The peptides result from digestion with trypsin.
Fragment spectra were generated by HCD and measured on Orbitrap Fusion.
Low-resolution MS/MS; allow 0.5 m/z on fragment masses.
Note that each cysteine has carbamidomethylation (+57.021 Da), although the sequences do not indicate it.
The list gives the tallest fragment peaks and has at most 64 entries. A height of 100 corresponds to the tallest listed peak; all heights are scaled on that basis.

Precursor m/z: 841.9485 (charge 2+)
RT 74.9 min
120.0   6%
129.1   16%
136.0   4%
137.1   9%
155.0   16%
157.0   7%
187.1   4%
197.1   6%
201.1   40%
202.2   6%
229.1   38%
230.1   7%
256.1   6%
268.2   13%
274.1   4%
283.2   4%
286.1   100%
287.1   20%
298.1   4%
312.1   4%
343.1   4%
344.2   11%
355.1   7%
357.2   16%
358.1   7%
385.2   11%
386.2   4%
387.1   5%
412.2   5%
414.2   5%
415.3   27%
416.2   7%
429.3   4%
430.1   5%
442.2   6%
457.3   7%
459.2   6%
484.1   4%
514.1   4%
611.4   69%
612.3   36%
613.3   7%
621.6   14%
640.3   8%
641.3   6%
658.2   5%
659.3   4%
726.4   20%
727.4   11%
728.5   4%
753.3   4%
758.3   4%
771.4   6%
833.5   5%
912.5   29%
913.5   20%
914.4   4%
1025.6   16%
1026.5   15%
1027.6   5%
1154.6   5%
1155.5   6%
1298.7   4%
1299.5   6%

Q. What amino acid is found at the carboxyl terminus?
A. K, that is, lysine.

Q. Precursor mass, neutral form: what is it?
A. Mass (neutral) 1681.882 Da, computed as (m/z − 1.00728) × 2.

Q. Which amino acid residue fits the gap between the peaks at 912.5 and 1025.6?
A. Peak-to-peak difference 113.1; matches leucine or isoleucine (L/I), residue mass 113.1.

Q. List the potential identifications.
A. DLGVGSELWDPVFIK[Label:13C(6)15N(2)]
Confidence: secure

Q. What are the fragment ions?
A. 120.0 is Imm-F, 137.1 is y1-H2O, 155.0 is y1, 201.1 is a2, 229.1 is b2, 268.2 is y2, 286.1 is b3, 357.2 is a4, 385.2 is b4, 414.2 is a5, 415.3 is y3, 416.2 is y3 M+1, 442.2 is b5, 611.4 is y5, 612.3 is y5 M+1, 621.6 is y10²⁺, 640.3 is b7-H2O, 658.2 is b7, 726.4 is y6, 727.4 is y6 M+1, 753.3 is b8-H2O, 771.4 is b8, 912.5 is y7, 913.5 is y7 M+1, 1025.6 is y8, 1154.6 is y9, 1298.7 is y11

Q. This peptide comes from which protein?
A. Mitochondrial genome maintenance protein MGM101 (MGM101, P32787), residues 219 to 233.

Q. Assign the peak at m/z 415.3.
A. The annotation at m/z 415.3 is y3, which stands for the last 3 residues (FIK), charge 1+.